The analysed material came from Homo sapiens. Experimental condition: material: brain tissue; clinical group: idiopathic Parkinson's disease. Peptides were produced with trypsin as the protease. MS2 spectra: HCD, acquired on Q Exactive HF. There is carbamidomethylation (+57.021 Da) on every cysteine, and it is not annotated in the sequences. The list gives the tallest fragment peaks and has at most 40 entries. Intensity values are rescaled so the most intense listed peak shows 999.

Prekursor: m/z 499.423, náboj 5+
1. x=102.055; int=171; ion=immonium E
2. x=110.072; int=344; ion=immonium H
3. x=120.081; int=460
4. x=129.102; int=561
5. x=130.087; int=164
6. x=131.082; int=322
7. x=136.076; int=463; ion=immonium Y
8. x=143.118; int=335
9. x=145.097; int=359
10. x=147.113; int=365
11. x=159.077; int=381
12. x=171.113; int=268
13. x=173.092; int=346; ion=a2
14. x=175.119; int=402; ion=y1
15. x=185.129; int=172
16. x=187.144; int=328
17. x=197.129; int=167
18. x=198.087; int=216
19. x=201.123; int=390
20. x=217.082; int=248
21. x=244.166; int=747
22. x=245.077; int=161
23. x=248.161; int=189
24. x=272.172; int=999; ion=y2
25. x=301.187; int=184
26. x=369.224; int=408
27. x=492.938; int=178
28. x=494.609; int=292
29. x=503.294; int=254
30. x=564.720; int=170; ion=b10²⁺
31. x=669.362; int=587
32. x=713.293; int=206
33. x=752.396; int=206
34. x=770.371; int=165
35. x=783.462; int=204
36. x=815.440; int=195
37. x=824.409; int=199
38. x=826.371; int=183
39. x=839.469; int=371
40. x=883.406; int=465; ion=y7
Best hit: AENSHSHSDYINASPIMDHDPR
Probability: 0.60